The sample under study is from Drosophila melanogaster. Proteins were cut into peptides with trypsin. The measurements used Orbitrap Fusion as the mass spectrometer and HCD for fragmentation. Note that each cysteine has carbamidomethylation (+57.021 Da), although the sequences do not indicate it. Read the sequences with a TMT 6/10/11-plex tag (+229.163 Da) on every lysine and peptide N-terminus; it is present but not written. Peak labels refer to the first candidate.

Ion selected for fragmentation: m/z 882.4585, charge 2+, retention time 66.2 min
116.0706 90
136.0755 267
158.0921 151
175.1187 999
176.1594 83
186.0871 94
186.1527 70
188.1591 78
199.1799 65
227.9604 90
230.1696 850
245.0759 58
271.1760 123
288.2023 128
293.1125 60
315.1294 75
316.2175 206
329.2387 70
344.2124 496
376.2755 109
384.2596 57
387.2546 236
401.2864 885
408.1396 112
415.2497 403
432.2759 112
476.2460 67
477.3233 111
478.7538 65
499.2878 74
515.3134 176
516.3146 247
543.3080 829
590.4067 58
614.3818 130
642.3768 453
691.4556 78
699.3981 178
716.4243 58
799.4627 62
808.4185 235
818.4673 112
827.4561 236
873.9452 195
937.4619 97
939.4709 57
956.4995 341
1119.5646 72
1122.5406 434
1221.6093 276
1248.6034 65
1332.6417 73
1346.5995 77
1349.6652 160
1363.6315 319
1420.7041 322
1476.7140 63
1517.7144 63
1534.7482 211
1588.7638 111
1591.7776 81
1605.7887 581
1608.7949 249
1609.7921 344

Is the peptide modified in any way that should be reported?
None.

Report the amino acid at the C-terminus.
R, arginine.

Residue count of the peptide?
Length: 13 residues.

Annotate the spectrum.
{"y1 +R": 175.1187, "y2 +L": 288.2023, "y3 +L": 401.2864, "y4 +D": 516.3146, "y6 +YE": 808.4185, "y7 +E": 937.4619, "y9 +GQ": 1122.5406, "y10 +V": 1221.6093, "y11 +Q": 1349.6652, "y12 +A": 1420.7041, "b1 +N": 344.2124, "b2 +A": 415.2497, "b3 +Q": 543.3080, "b4 +V": 642.3768, "b5 +G": 699.3981, "b6 +Q": 827.4561, "b7 +E": 956.4995, "b8 +Y": 1119.5646, "b9 +E": 1248.6034, "b10 +D": 1363.6315, "b11 +L": 1476.7140, "y1-NH3": 158.0921, "y2-NH3": 271.1760, "y3-NH3": 384.2596, "y4-NH3": 499.2878, "y11-NH3": 1332.6417, "b7-NH3": 939.4709, "b10-NH3": 1346.5995, "a1": 316.2175, "a2": 387.2546, "a3": 515.3134, "a4": 614.3818, "a6": 799.4627, "precursor-NH3^2": 873.9452, "internal-GQ": 186.0871, "internal-ED": 245.0759, "internal-EY": 293.1125, "internal-GQE": 315.1294, "internal-YED": 408.1396, "immonium Y": 136.0755, "cleaved tag": 230.1696}

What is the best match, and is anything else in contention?
  NAQVGQEYEDLLR (0.99)

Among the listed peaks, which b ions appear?
b1, b2, b3, b4, b5, b6, b7, b8, b9, b10 and b11.